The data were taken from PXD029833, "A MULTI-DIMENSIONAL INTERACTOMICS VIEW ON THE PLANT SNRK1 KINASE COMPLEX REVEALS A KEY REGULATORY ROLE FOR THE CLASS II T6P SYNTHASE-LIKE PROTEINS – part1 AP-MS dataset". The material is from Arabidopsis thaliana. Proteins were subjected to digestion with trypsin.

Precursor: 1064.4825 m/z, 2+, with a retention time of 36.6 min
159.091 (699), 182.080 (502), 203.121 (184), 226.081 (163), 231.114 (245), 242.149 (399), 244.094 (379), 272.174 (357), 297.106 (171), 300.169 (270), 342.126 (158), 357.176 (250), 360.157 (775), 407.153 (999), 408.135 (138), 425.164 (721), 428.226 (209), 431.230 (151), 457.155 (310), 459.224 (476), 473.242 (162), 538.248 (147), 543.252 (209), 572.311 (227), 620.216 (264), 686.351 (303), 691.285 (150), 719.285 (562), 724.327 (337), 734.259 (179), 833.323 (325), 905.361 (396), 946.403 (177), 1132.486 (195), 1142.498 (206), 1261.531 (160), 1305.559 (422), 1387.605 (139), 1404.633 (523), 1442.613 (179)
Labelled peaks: y1 +Y at 182.080, y2 +D at 297.106, y3 +Q at 425.164, y4 +I at 538.248, y5 +W at 724.327, y11 at 1442.613, b2 +VM at 231.114, b3 +E at 360.157, b4 +V at 459.224, b5 +I at 572.311, b6 +N at 686.351, b10 at 1142.498, b11 +Y at 1305.559, b12 +V at 1404.633, y3-H2O at 407.153, y3-NH3 at 408.135, b12-NH3 at 1387.605, a2 at 203.121, a4 at 431.230, internal-IQ at 242.149, internal-QD at 244.094, internal-WI-CO at 272.174, internal-WI at 300.169, internal-PED at 342.126, internal-IQD at 357.176, internal-WIQ at 428.226, internal-PEDD at 457.155, internal-MEVI at 473.242, internal-WIQD at 543.252, internal-PEDDY at 620.216, internal-PEDDYV at 719.285, imm W at 159.091
Suggested sequence: VMEVINPEDDYVWIQDY
Match probability: 0.99
Modified residues: none
Chemical formula: C97H138N20O32S
Intensity explained: 86%
Bond coverage: 12 of 16